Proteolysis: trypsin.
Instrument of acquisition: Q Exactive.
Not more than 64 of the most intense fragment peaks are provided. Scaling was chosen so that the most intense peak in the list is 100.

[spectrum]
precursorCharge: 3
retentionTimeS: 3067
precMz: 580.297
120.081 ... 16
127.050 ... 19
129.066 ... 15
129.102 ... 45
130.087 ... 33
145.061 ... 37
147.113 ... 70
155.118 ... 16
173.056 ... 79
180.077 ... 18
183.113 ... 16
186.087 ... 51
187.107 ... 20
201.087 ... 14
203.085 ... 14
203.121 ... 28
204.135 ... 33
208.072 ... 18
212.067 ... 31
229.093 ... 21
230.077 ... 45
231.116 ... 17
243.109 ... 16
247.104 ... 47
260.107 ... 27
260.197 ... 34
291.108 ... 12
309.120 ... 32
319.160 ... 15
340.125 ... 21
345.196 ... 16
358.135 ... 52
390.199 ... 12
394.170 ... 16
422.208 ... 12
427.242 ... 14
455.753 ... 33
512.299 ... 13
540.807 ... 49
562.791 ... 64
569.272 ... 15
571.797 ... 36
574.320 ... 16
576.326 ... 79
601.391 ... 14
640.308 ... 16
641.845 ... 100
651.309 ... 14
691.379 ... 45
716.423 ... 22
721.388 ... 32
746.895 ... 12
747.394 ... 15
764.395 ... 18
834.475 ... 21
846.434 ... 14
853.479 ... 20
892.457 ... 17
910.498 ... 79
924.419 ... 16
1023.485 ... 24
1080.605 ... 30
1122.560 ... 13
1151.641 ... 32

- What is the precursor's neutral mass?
  The value is 1737.869 Da, the product of (m/z − 1.00728) and 3.

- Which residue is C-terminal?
  K = lysine.

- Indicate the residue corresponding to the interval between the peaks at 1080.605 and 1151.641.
  The match is alanine (A): gap 71.036, residue mass 71.037.

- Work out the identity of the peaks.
  147.113: y1 +K | 260.197: y2 +I | 601.391: y5 +LEV | 716.423: y6 +D | 853.479: y7 +H | 427.242: y7²⁺ | 910.498: y8 +G | 455.753: y8²⁺ | 512.299: y9²⁺ +I | 1080.605: y10 +G | 540.807: y10²⁺ | 1151.641: y11 +A | 576.326: y11²⁺ | 641.845: y12²⁺ +M | 691.379: y13²⁺ +V | 173.056: b2 +N(+0.98)G | 230.077: b3 +G | 358.135: b4 +Q | 129.102: y1-H2O | 130.087: y1-NH3 | 746.895: y14-NH3²⁺ | 212.067: b3-H2O | 340.125: b4-H2O | 145.061: a2 | 129.066: int(AG) | 186.087: int(GQ) | 203.085: int(MA) | 203.121: int(VM-CO) | 231.116: int(VM) | 243.109: int(GGQ) | 260.107: int(MAG) | 747.394: y14-NH3²⁺ isotope

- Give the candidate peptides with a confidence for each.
  #1 N(+0.98)GGQVMAGIGHDLEVIK (0.98)

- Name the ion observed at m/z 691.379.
  Assignment for m/z 691.379: y13²⁺, i.e. the last 13 residues (VMAGIGHDLEVIK), charge 2+.

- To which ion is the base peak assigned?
  Assignment for m/z 641.845: y12²⁺, i.e. the last 12 residues (MAGIGHDLEVIK), charge 2+.